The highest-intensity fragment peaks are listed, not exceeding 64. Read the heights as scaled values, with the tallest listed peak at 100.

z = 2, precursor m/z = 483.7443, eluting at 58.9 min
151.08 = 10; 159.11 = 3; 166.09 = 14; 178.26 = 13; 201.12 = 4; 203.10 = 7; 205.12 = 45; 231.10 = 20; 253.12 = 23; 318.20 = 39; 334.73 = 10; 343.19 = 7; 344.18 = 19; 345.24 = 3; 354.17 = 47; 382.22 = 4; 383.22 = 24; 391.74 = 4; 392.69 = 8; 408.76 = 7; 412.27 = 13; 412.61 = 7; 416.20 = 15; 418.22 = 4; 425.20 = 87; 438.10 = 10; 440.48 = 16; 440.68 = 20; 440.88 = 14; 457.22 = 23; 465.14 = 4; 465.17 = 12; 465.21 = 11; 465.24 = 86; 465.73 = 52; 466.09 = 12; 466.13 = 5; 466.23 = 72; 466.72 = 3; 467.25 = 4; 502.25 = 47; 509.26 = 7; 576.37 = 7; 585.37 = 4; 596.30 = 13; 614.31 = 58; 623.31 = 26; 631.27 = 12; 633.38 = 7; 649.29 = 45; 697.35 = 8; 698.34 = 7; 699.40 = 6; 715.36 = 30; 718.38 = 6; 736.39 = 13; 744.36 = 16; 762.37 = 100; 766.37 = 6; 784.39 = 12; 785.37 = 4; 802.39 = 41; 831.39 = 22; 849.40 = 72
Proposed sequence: TEIGTM[Oxidation]ISV
Confidence in the match: 99%
Monoisotopic mass: 965.4739 Da; Bond coverage: 6 of 8; From protein: Protein PRRC2C (PRRC2C, Q9Y520); Protein positions: 2166-2174; Residues whose order the peaks leave open: T1-E2, G4-T5
Assignments: [(201.12, "internal-IS"), (203.10, "a2"), (205.12, "y2"), (231.10, "b2"), (318.20, "y3"), (344.18, "b3"), (465.24, "y4"), (502.25, "b5"), (623.31, "y6"), (631.27, "b6-H2O"), (649.29, "b6"), (718.38, "y7-H2O"), (736.39, "y7"), (744.36, "b7-H2O"), (762.37, "b7"), (831.39, "b8-H2O"), (849.40, "b8")]

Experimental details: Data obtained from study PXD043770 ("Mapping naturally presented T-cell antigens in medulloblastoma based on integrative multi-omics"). The sample was prepared from Homo sapiens. Experimental condition: material: brain tumor tissue; clinical group: medulloblastoma; extract: HLA class I immunoprecipitation (W6/32). Protease treatment was omitted before the peptides were measured. Run on Orbitrap Fusion Lumos, fragmented with CID.